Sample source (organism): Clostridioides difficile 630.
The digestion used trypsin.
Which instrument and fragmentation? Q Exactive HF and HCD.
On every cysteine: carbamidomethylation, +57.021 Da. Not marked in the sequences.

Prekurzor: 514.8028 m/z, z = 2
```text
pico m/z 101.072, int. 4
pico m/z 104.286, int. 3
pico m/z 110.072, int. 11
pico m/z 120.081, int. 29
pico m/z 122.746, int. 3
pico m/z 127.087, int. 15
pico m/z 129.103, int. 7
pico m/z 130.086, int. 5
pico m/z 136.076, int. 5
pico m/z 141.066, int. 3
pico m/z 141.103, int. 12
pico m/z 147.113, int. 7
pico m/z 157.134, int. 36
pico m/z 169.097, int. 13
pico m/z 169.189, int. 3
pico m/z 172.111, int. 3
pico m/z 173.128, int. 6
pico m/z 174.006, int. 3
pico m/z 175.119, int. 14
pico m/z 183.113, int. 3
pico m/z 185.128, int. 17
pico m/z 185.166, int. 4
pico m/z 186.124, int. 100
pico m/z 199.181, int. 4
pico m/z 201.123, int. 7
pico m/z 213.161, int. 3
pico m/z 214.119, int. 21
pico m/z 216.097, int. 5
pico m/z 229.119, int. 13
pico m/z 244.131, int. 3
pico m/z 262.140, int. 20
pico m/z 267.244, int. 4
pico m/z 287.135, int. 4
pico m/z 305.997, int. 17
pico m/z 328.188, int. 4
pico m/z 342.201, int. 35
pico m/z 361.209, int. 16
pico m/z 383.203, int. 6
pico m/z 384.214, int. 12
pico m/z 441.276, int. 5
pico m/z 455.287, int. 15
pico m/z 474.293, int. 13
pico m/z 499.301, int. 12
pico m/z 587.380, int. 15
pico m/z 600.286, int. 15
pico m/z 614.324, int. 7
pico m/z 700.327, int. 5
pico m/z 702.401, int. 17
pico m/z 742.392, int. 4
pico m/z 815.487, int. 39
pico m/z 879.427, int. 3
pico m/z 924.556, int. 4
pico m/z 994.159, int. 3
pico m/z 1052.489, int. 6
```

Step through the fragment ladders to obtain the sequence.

The precursor is at m/z 514.8028, its charge is 2+, and its neutral mass is 1027.591 Da.

y series | from C-terminus | start H2O + H+ (19.018):
y1 147.113: +128.095 = K
y2 262.140: +115.027 = D
y3 361.209: +99.069 = V
y4 474.293: +113.084 = L/I
y5 587.380: +113.087 = L/I
y6 702.401: +115.021 = D
y7 815.487: +113.086 = L/I
From the end of the y ladder to the whole peptide (MH+): 213.11 = a gap that fits G + R, or N + V (order open)

These singly charged ions give only part of the sequence: [213.11 Da]LDLLVDK. Mass does not tell L from I, so L stands for either.

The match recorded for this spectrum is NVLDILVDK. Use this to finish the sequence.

The gap of 213.11 is NV, calculated 213.111.
The whole peptide comes to 1027.591 Da, against 1027.591 measured.

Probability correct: 99%
Assigned peaks: a2 (186.124), y7 (815.487), int LDI (342.201), b2 (214.119), y2 (262.140), y6 (702.401), y3 (361.209), int LDIL (455.287), y5 (587.380), y4 (474.293), int LD (229.119), y1 (147.113), int LD-CO (201.123), y1-H2O (129.103), y1-NH3 (130.086), int VL-CO (185.166), int VLD (328.188), int VL (213.161), y2-H2O (244.131)